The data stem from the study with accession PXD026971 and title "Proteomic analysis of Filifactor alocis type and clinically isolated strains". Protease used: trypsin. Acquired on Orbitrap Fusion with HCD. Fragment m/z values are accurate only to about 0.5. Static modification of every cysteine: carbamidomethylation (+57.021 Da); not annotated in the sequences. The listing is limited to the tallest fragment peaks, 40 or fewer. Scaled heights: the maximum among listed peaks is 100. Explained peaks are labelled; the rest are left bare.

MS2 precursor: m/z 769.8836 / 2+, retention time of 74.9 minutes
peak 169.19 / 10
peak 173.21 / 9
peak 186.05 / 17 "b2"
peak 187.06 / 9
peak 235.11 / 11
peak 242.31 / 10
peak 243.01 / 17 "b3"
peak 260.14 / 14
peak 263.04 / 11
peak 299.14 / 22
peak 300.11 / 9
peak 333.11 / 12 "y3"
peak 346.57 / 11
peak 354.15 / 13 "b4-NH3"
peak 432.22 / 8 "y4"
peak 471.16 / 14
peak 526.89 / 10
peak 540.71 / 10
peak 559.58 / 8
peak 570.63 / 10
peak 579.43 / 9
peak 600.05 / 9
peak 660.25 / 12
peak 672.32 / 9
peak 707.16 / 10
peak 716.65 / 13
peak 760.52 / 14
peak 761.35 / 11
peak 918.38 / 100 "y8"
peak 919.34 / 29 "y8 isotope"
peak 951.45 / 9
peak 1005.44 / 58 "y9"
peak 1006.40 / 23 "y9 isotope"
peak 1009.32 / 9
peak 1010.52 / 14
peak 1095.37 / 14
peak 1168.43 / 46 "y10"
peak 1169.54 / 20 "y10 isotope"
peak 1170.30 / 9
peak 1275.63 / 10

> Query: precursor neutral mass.
Neutral mass = 2 × (m/z − 1.00728) = 1537.753 Da.

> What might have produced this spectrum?
ANGQYSPIEFVTGR - very high, 99%

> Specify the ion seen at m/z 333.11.
That's y3 at m/z 333.11, in other words the last 3 residues (TGR), charge 1+.